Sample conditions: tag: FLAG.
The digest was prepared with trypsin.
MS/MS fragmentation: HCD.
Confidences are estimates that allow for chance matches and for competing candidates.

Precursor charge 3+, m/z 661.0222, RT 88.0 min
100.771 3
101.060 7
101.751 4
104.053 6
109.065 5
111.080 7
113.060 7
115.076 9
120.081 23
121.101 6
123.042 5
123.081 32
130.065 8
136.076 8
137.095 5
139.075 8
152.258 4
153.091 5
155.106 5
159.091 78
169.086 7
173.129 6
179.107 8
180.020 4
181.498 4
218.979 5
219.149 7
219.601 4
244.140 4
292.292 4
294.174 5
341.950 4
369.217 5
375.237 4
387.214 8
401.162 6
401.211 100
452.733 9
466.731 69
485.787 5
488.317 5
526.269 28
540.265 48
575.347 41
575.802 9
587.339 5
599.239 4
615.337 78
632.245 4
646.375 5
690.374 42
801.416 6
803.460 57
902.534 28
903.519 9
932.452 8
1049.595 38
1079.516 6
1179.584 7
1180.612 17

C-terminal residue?
Arginine (R).

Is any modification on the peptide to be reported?
Yes, namely cyclisation to pyroglutamate on the N-terminus.

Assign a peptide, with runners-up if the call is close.
[Gln->pyro-Glu]-QIRPHWMFVLDSLLSR (0.99)

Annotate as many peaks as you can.
104.053	immonium M
120.081	immonium F
159.091	immonium W
244.140	y2-H2O
375.237	y3
401.211	b6^2+
466.731	b7^2+
488.317	y4
540.265	b8^2+
575.347	y5
587.339	a5
615.337	b5
690.374	y6
801.416	b6
803.460	y7
902.534	y8
932.452	b7
1049.595	y9
1079.516	b8